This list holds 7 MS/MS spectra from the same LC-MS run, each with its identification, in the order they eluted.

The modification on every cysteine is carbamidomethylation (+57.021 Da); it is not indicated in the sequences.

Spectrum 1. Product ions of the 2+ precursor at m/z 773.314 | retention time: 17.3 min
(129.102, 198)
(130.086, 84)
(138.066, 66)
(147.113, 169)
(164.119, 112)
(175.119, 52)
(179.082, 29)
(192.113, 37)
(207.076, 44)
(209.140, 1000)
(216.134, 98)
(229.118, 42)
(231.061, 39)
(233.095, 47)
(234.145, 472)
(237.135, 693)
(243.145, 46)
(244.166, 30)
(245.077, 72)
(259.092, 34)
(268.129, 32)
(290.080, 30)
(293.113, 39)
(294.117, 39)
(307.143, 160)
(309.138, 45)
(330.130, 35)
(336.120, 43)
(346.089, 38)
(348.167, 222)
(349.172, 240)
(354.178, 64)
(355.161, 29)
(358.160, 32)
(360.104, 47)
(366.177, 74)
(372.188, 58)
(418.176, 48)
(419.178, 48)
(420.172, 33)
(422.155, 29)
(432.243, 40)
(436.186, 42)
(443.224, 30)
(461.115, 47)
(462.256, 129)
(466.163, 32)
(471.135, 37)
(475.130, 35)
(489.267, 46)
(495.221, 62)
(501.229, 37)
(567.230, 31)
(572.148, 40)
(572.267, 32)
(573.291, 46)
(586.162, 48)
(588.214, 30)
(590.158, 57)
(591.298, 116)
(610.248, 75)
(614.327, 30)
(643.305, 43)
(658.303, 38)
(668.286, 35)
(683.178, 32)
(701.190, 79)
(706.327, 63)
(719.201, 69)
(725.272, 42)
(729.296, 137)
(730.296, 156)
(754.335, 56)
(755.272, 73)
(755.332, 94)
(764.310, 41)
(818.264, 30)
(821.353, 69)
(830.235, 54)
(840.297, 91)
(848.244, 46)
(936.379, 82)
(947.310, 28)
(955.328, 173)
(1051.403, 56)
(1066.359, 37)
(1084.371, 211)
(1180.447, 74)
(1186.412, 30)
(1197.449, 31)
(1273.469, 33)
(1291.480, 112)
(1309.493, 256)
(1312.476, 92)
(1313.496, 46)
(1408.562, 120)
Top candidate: HVEEDDDDELDSK
Confidence: firm
Runners-up: none found
Marked peaks: {"y1-H2O": 129.102, "y1-NH3": 130.086, "y1": 147.113, "a2": 209.140, "y2-H2O": 216.134, "int(VE)": 229.118, "int(DD)": 231.061, "y2": 234.145, "b2": 237.135, "int(ED)": 245.077, "int(EE)": 259.092, "int(DDD)": 346.089, "b3-H2O": 348.167, "y3": 349.172, "int(VEE)": 358.160, "int(EDD)": 360.104, "b3": 366.177, "int(DDDD)": 461.115, "y4": 462.256, "int(EDDD)": 475.130, "b4": 495.221, "y5-H2O": 573.291, "y5": 591.298, "b5": 610.248, "y6": 706.327, "b6": 725.272, "precursor-H2O^2": 764.310, "y7": 821.353, "b7": 840.297, "y8": 936.379, "b8": 955.328, "y9": 1051.403, "b9-H2O": 1066.359, "b9": 1084.371, "y10": 1180.447, "b10": 1197.449, "y11-H2O": 1291.480, "y11": 1309.493, "b11": 1312.476, "y12": 1408.562}

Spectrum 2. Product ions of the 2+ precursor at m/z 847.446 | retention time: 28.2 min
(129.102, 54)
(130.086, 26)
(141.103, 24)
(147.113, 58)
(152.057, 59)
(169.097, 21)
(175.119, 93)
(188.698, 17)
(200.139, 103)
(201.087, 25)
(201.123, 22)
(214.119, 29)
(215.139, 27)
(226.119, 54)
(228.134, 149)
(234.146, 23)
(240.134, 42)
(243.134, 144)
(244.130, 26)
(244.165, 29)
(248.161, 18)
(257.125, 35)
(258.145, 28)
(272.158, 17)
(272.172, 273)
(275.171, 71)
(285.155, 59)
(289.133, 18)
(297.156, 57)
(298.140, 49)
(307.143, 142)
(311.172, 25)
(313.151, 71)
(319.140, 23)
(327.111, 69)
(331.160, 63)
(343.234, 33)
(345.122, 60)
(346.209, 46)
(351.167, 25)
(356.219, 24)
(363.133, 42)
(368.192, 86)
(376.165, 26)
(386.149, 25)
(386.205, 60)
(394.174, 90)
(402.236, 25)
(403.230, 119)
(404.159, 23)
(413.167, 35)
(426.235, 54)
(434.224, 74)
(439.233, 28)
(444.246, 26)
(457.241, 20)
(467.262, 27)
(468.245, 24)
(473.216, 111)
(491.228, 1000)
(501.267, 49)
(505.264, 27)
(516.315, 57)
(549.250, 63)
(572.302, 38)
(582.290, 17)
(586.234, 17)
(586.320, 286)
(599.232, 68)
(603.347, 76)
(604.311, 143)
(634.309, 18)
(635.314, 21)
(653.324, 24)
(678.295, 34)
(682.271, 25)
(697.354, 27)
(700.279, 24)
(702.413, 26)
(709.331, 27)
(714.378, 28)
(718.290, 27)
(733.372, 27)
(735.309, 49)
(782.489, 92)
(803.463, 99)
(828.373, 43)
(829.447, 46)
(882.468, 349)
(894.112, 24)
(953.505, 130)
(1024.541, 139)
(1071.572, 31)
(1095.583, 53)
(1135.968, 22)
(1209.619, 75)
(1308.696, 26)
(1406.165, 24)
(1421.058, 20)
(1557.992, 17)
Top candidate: NLGTVNAAAPAQPSTGPK
Confidence: firm
Runners-up: none found
Marked peaks: {"y1-H2O": 129.102, "y1-NH3": 130.086, "y1": 147.113, "a2": 200.139, "int(AAA)": 214.119, "b2": 228.134, "int(AAP)": 240.134, "y2": 244.165, "int(NAA)": 257.125, "int(GTV)": 258.145, "int(LGT)": 272.158, "b3": 285.155, "int(PAQ)": 297.156, "int(AAAP)": 311.172, "int(QPS)": 313.151, "b4-H2O": 368.192, "b4": 386.205, "y4": 402.236, "b5-H2O": 467.262, "b5-NH3": 468.245, "b6-NH3": 582.290, "y6": 586.320, "b7-NH3": 653.324, "y7-NH3": 697.354, "y7": 714.378, "y9": 882.468, "y10": 953.505, "y11": 1024.541, "y12": 1095.583, "y13": 1209.619, "y14": 1308.696}

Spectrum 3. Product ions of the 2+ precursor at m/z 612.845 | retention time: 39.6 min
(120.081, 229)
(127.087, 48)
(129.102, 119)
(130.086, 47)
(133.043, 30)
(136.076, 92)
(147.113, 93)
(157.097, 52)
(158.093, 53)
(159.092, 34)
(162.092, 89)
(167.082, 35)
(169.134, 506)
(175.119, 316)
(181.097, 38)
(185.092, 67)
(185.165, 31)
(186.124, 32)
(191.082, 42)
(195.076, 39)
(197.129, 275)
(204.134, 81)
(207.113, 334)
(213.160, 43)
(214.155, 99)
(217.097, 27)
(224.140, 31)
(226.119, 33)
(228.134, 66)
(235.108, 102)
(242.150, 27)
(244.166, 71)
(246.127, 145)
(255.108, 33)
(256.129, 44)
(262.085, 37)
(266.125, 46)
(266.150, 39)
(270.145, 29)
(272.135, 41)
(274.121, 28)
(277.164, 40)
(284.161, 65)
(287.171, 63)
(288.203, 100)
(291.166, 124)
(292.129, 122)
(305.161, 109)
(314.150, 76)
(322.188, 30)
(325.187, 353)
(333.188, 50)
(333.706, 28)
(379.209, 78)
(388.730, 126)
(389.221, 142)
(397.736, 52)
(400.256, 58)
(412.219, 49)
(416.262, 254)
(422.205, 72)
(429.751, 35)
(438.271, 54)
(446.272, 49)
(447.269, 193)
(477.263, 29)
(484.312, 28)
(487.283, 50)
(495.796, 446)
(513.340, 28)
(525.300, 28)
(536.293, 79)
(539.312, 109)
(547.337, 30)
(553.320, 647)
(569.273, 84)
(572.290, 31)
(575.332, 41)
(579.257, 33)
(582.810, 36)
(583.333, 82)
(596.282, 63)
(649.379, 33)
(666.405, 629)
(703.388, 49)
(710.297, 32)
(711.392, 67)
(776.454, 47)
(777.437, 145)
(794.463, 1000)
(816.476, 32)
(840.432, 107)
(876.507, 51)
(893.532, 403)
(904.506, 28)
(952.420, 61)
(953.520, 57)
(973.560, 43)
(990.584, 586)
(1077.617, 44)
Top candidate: FSPVQLHQLR
Confidence: firm
Runners-up: none found
Marked peaks: {"Imm-F": 120.081, "int(SP-CO)": 157.097, "y1-NH3": 158.093, "int(SP-H2O)": 167.082, "int(PV-CO)": 169.134, "y1": 175.119, "int(SP)": 185.092, "int(PV)": 197.129, "a2": 207.113, "int(QL-CO)": 214.155, "b2-H2O": 217.097, "int(VQ)": 228.134, "b2": 235.108, "int(QL)": 242.150, "int(HQ)": 266.125, "int(SPV-H2O)": 266.150, "int(SPV)": 284.161, "y2": 288.203, "b3-H2O": 314.150, "int(PVQ)": 325.187, "y5^2": 333.706, "int(QLH)": 379.209, "y6-NH3^2": 389.221, "y6^2": 397.736, "int(SPVQ)": 412.219, "y3": 416.262, "int(PVQL)": 438.271, "y7^2": 447.269, "y8-NH3^2": 487.283, "y8^2": 495.796, "y4-NH3": 536.293, "y9^2": 539.312, "y4": 553.320, "int(PVQLH)": 575.332, "y5-NH3": 649.379, "y5": 666.405, "int(PVQLHQ)": 703.388, "y6-NH3": 777.437, "y6": 794.463, "y7-NH3": 876.507, "y7": 893.532, "y8-NH3": 973.560, "y8": 990.584, "y9": 1077.617}

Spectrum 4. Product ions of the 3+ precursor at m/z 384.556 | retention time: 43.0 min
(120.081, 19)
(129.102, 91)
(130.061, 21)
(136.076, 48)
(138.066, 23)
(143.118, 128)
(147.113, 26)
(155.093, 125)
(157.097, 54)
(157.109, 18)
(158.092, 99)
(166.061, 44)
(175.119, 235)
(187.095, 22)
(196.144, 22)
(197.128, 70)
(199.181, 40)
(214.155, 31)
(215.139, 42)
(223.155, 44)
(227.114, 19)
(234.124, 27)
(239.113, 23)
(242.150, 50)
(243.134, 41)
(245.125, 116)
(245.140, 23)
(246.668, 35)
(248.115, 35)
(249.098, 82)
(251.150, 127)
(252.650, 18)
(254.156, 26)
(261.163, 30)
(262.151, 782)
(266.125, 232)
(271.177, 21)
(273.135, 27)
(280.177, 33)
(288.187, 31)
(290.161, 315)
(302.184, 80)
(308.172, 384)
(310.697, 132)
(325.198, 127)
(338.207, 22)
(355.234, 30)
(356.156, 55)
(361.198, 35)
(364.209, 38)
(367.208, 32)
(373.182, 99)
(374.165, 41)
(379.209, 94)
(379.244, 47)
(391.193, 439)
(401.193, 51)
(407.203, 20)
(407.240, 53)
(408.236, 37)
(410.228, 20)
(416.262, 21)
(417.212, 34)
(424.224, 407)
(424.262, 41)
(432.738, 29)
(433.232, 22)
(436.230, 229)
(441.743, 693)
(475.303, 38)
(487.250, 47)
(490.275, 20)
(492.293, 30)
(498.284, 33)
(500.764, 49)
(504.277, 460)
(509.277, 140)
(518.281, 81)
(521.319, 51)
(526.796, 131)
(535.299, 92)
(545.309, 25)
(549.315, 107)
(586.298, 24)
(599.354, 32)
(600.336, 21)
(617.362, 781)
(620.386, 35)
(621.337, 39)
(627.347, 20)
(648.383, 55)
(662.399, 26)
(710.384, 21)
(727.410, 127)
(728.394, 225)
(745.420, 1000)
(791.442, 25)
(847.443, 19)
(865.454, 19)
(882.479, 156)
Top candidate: VGLHQLLESR
Confidence: firm
Runners-up: none found
Marked peaks: {"a2": 129.102, "b2": 157.097, "y1-H2O": 157.109, "y1-NH3": 158.092, "y1": 175.119, "y3-H2O^2": 187.095, "int(QL-CO)": 214.155, "int(LE-CO)": 215.139, "int(LH-CO)": 223.155, "int(QL)": 242.150, "int(LE)": 243.134, "y2-NH3": 245.125, "int(LH)": 251.150, "y2": 262.151, "int(HQ)": 266.125, "int(GLH)": 308.172, "int(QLL)": 355.234, "y6-H2O^2": 364.209, "y3-H2O": 373.182, "y3-NH3": 374.165, "int(LHQ)": 379.209, "a4": 379.244, "y3": 391.193, "b4": 407.240, "y7-H2O^2": 432.738, "y7-NH3^2": 433.232, "int(GLHQ)": 436.230, "y7^2": 441.743, "y4-NH3": 487.250, "int(LHQL)": 492.293, "y8^2": 498.284, "y4": 504.277, "y9^2": 526.796, "b5": 535.299, "y5-H2O": 599.354, "y5-NH3": 600.336, "y5": 617.362, "a6": 620.386, "b6": 648.383, "y6-H2O": 727.410, "y6-NH3": 728.394, "y6": 745.420, "y7-NH3": 865.454, "y7": 882.479}

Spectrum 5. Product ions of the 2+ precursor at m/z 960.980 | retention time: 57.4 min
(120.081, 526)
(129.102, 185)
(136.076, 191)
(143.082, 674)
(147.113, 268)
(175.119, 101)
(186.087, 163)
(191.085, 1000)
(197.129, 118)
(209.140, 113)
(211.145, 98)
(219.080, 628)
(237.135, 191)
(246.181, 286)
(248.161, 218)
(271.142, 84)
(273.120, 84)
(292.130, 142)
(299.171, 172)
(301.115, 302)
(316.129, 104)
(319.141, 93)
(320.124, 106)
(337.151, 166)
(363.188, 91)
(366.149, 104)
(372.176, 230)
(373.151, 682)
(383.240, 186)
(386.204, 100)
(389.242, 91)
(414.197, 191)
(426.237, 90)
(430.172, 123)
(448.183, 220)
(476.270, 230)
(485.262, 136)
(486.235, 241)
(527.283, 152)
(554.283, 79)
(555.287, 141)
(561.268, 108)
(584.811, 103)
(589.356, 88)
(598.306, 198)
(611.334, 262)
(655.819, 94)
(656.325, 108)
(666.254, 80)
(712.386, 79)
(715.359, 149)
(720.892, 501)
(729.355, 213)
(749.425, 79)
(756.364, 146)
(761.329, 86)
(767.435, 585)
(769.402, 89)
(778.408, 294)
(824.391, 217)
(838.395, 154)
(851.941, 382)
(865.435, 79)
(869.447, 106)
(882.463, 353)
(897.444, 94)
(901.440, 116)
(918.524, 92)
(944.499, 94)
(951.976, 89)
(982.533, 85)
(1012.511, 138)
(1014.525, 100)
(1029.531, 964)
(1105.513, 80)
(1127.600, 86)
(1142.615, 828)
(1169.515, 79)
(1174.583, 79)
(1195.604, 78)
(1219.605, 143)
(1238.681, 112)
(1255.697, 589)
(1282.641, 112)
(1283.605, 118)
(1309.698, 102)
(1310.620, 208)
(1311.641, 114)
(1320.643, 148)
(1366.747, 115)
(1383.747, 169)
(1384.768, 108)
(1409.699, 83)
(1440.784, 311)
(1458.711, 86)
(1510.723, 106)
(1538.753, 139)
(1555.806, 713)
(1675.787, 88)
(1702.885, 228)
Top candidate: SMFN[+0.9840]GQLLFDRPMHVK
Confidence: firm
Runners-up: none found
Marked peaks: {"Imm-F": 120.081, "y1-H2O": 129.102, "y1": 147.113, "int(GQ)": 186.087, "a2": 191.085, "int(HV-CO)": 209.140, "b2": 219.080, "int(HV)": 237.135, "y2": 246.181, "int(GQL)": 299.171, "int(N[+0.9840]GQ)": 301.115, "int(FN[+0.9840]G)": 320.124, "b3": 366.149, "y3": 383.240, "int(N[+0.9840]GQL)": 414.197, "int(FN[+0.9840]GQ)": 448.183, "y5": 611.334, "b11^2": 655.819, "b11^2 13C": 656.325, "b6": 666.254, "y12-NH3^2": 712.386, "y12^2": 720.892, "b7-H2O": 761.329, "y6": 767.435, "y13-H2O^2": 769.402, "y13^2": 778.408, "b14^2": 838.395, "y14^2": 851.941, "y7-NH3": 865.435, "y7": 882.463, "precursor-H2O^2": 951.976, "y8-NH3": 1012.511, "y8": 1029.531, "y9": 1142.615, "y10-NH3": 1238.681, "y10": 1255.697, "b11": 1310.620, "y11": 1383.747, "y12": 1440.784, "y13": 1555.806, "b14": 1675.787, "y14": 1702.885}

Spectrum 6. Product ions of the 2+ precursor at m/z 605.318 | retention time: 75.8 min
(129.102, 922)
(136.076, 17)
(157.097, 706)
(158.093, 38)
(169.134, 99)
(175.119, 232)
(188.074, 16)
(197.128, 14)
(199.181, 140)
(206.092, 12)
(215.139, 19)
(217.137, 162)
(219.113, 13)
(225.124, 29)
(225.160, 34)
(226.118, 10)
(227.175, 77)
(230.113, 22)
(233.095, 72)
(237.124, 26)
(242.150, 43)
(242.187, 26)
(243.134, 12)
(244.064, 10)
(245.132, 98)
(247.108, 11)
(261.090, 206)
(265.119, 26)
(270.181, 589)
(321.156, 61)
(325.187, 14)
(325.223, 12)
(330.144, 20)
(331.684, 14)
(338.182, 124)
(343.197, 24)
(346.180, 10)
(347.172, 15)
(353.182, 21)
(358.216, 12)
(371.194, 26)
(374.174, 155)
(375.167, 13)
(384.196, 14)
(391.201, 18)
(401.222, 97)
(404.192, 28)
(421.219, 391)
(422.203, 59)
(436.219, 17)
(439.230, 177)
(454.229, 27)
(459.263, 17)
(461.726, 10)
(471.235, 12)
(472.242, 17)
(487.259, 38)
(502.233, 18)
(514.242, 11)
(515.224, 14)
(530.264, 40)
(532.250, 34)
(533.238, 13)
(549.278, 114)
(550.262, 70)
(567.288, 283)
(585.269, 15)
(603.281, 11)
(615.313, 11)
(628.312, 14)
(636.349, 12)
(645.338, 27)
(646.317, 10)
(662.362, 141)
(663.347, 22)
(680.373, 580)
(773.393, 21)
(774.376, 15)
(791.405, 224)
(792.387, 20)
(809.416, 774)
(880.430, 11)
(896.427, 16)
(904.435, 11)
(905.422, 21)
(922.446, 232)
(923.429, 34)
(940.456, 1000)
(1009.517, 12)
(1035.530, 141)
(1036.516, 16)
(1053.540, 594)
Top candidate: [+43.0058]-ILMELQTYR
Confidence: firm
Runners-up: none found
Marked peaks: {"a1": 129.102, "Imm-Y": 136.076, "b1": 157.097, "y1-NH3": 158.093, "y1": 175.119, "int(EL-CO)": 215.139, "int(LM-CO)": 217.137, "int(EL-H2O)": 225.124, "int(QT)": 230.113, "int(ME-CO)": 233.095, "int(TY-CO)": 237.124, "int(LQ)": 242.150, "a2": 242.187, "int(EL)": 243.134, "int(LM)": 245.132, "int(TY-H2O)": 247.108, "int(ME)": 261.090, "int(TY)": 265.119, "b2": 270.181, "y2-NH3": 321.156, "int(LQT-H2O)": 325.187, "y5-H2O^2": 331.684, "y2": 338.182, "int(LQT)": 343.197, "int(ELQ-H2O)": 353.182, "int(ELQ)": 371.194, "int(LME)": 374.174, "b3": 401.222, "y3-H2O": 421.219, "y3-NH3": 422.203, "y3": 439.230, "y7-H2O^2": 461.726, "int(ELQT)": 472.242, "int(LMEL)": 487.259, "int(MELQ)": 502.233, "b4": 530.264, "y4-H2O": 549.278, "y4-NH3": 550.262, "y4": 567.288, "y5-H2O": 662.362, "y5-NH3": 663.347, "y5": 680.373, "y6-H2O": 791.405, "y6-NH3": 792.387, "y6": 809.416, "y7-H2O": 922.446, "y7-NH3": 923.429, "y7": 940.456, "y8-NH3": 1036.516, "y8": 1053.540}

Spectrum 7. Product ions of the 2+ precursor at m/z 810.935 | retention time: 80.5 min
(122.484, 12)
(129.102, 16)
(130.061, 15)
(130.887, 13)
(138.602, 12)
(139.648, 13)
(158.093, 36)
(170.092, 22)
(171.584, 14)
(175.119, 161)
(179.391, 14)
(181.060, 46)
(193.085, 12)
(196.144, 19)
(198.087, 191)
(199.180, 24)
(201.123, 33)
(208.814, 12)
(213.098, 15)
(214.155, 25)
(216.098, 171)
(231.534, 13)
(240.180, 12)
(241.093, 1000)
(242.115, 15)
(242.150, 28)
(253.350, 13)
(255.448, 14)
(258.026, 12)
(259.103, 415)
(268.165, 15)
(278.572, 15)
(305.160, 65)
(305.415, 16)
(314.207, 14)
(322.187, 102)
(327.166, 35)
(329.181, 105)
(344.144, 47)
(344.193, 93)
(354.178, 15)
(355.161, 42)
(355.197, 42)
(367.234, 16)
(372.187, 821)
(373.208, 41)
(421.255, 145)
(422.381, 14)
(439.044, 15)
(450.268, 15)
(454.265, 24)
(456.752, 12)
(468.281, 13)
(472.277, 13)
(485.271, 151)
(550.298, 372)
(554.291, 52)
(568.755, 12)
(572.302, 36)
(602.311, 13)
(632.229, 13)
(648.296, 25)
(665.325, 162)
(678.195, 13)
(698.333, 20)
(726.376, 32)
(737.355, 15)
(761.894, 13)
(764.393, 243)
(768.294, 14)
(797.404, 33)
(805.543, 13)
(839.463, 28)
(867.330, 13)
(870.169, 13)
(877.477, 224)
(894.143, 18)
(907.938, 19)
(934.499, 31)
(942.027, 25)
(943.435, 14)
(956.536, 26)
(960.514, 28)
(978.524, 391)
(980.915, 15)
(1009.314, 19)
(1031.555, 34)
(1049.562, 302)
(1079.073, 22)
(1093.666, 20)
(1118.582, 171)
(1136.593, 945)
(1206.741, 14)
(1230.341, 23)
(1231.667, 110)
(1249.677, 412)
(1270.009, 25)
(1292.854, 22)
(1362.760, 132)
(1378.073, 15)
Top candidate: [+43.0058]-SQLLSATLVDEVFR
Confidence: firm
Runners-up: none found
Marked peaks: {"y1-NH3": 158.093, "y1": 175.119, "int(LS)": 201.123, "int(QL-CO)": 214.155, "b2-H2O": 241.093, "int(QL)": 242.150, "b2": 259.103, "y2-NH3": 305.160, "int(LLS)": 314.207, "y2": 322.187, "int(VDE)": 344.144, "a3": 344.193, "b3-H2O": 354.178, "b3-NH3": 355.161, "b3": 372.187, "int(LSAT)": 373.208, "y3": 421.255, "b4": 485.271, "y4": 550.298, "b5-H2O": 554.291, "b5": 572.302, "y5-NH3": 648.296, "y5": 665.325, "b7-H2O": 726.376, "y6": 764.393, "b8-H2O": 839.463, "y7": 877.477, "b9": 956.536, "y8-H2O": 960.514, "y8": 978.524, "y9-H2O": 1031.555, "y9": 1049.562, "y10-H2O": 1118.582, "y10": 1136.593, "y11-H2O": 1231.667, "y11": 1249.677, "y12": 1362.760}

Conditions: Sample species: Homo sapiens. The data were collected using HCD fragmentation.